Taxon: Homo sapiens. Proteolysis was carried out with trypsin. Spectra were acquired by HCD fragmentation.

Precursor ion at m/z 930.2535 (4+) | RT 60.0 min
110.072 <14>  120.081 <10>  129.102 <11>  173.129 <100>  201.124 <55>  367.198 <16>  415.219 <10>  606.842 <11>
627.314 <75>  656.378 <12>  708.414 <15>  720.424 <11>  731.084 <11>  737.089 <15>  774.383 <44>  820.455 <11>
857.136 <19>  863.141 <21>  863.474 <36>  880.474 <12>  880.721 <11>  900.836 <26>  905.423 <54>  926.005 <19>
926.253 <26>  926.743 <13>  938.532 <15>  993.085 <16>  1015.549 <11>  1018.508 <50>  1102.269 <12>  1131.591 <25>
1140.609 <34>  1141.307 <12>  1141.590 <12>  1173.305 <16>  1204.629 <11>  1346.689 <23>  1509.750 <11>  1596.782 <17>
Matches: {"SIVDFIKSHGKVKAFITLHSYSQLLMFPYGYK": "99%"}
Mass error: +1.5 ppm
Measured neutral mass: 3716.985 Da
Order not shown by the fragments: S1-I2, V3-D4, F5-K11, A14-L18, P28-Y29, G30-K32
Peak annotations: a2+ (173.129) | y5+ (627.314) | b2+ (201.124) | y7+ (905.423) | y8+ (1018.508) | y6+ (774.383) | b23+++ M+1 (863.474) | b24+++ (900.836) | prec-NH3++++ M+1 (926.253) | y9+ (1131.591) | y11+ (1346.689) | b23+++ (863.141) | prec-NH3++++ (926.005) | y13+ (1596.782) | y3+ (367.198) | y30+++ (1173.305) | b18++ (993.085) | b20+++ (737.089) | b25+++ (938.532) | imm(H) (110.072) | b12++ (656.378) | b22+++ (820.455) | y1-H2O+ (129.102) | b11++ (606.842) | y12+ (1509.750) | b13++ (720.424) | b4+ (415.219) | imm(F) (120.081)